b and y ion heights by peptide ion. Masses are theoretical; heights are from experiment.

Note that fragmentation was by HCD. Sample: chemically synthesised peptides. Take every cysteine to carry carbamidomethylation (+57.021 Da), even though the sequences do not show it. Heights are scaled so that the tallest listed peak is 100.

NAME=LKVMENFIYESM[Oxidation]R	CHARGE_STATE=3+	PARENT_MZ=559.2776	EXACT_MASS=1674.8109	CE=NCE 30
mz  Rel. Int.  label
175.119  3  y1
242.186  4  b2
351.150  7  y5^2+
358.194  1  b6^2+
409.186  20  y3
431.728  3  b7^2+
472.295  2  b4
538.229  33  y4
601.338  3  b5
701.292  100  y5
715.381  14  b6
814.376  10  y6
862.449  45  b7
961.445  1  y7
975.533  9  b8
//

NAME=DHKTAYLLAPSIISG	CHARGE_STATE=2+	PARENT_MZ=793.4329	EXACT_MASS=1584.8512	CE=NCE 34
mz  Rel. Int.  label
163.071  24  y2
253.093  47  b2
276.155  17  y3
381.188  14  b3
389.239  2  y4
415.214  8  b7^2+
471.756  15  b8^2+
476.271  2  y5
507.274  51  b9^2+
553.273  14  b5
555.801  13  b10^2+
573.324  28  y6
599.317  30  b11^2+
644.361  11  y7
655.859  9  b12^2+
712.401  2  b13^2+
716.336  20  b6
829.420  35  b7
942.504  50  b8
1013.541  100  b9
1110.594  2  b10
1197.626  9  b11
1310.710  10  b12
//

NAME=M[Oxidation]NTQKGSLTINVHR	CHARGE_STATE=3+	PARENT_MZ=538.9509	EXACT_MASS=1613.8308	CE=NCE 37
mz  Rel. Int.  label
156.593  1  y2^2+
175.119  30  y1
206.127  1  y3^2+
262.086  16  b2
263.148  6  y4^2+
312.178  21  y2
319.690  5  y5^2+
363.133  5  b3
370.214  4  y6^2+
382.174  2  b7^2+
411.246  22  y3
438.716  1  b8^2+
489.240  2  b9^2+
491.192  3  b4
498.783  1  y9^2+
525.289  100  y4
562.830  6  y10^2+
619.287  2  b5
638.373  47  y5
676.308  2  b6
677.383  2  y12^2+
734.405  2  y13^2+
739.421  47  y6
763.340  11  b7
852.505  8  y7
876.424  5  b8
939.537  5  y8
977.472  5  b9
996.559  17  y9
1124.653  4  y10
//

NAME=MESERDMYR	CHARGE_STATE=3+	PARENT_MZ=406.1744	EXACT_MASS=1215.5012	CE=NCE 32
mz  Rel. Int.  label
175.119  36  y1
261.090  4  b2
338.182  11  y2
370.679  16  y5^2+
435.200  8  y6^2+
469.223  28  y3
478.716  90  y7^2+
543.238  100  y8^2+
584.250  20  y4
748.293  5  b6
//